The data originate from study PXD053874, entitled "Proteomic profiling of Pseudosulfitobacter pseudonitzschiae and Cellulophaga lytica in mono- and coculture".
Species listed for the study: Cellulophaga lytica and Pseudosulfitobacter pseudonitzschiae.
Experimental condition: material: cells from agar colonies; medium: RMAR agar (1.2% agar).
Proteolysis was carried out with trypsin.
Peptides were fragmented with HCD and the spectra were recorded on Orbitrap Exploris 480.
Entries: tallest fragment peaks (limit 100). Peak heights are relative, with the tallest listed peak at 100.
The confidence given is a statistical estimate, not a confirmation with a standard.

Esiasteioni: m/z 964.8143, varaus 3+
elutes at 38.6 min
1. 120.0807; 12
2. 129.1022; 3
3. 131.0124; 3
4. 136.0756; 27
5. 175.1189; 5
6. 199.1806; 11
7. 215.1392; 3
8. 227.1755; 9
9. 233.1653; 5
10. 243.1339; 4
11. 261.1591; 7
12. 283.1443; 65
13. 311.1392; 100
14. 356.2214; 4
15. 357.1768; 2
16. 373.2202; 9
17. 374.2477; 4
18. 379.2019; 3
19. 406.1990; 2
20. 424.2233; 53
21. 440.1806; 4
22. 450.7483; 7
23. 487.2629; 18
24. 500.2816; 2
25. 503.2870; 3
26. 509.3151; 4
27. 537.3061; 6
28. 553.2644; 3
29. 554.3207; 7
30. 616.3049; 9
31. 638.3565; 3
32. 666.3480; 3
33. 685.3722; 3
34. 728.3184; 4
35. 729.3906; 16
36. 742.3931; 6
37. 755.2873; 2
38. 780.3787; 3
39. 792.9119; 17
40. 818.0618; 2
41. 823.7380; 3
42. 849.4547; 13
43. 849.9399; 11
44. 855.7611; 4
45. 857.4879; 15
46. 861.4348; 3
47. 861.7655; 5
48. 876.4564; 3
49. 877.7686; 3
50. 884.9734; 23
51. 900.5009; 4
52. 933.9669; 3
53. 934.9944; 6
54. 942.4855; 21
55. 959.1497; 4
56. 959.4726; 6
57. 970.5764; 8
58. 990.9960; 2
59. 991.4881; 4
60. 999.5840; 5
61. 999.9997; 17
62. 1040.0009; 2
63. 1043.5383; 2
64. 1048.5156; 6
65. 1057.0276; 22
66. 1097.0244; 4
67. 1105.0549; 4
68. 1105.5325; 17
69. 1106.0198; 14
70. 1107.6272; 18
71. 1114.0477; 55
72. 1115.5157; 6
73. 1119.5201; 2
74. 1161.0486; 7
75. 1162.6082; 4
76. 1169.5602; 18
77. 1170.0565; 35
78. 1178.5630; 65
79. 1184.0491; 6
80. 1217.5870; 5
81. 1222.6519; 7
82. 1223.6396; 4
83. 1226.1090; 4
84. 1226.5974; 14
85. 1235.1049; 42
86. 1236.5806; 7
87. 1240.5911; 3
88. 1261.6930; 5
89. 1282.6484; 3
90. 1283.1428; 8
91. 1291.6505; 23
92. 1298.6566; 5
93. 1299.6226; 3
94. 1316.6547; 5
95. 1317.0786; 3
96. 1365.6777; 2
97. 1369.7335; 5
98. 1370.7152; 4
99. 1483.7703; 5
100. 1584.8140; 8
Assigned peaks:
175.1189 y1
373.2202 y3
487.2629 y4
616.3049 y5
729.3906 y6
857.4879 y7
970.5764 y8
1107.6272 y9
554.3207 y9++
1222.6519 y10
1369.7335 y11
685.3722 y11++
1483.7703 y12
742.3931 y12++
1584.8140 y13
792.9119 y13++
849.4547 y14++
884.9734 y15++
942.4855 y16++
999.9997 y17++
1057.0276 y18++
1114.0477 y19++
1178.5630 y20++
1235.1049 y21++
823.7380 y21+++
1291.6505 y22++
861.4348 y22+++
311.1392 b2
424.2233 b3
537.3061 b4
666.3480 b5
876.4564 y15-NH3++
933.9669 y16-NH3++
990.9960 y17-H2O++
991.4881 y17-NH3++
1048.5156 y18-NH3++
1105.5325 y19-NH3++
1169.5602 y20-H2O++
1170.0565 y20-NH3++
1226.1090 y21-H2O++
1226.5974 y21-NH3++
1282.6484 y22-H2O++
1283.1428 y22-NH3++
283.1443 a2
509.3151 a4
638.3565 a5
199.1806 internal LL-CO
215.1392 internal LT
227.1755 internal LL
233.1653 internal FL-CO
243.1339 internal LE
261.1591 internal FL
356.2214 internal LLE
357.1768 internal LEN
374.2477 internal FLL
503.2870 internal FLLE
120.0807 F immonium
136.0756 Y immonium
861.7655 y22+++ M+1
Potential peptides:
#1 YFLLENNDDALTNFDHLKLENPTR 99%
Molecular formula: C129H194N34O42
Monoisotopic mass: 2891.4090 Da
Mass error: +4.2 ppm
Matched intensity: 83%
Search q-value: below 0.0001
From protein: Putative hydrolase (Celly_2737, F0RAJ1)
Species: Cellulophaga lytica
Order taken from the database: Y1-F2, P22-T23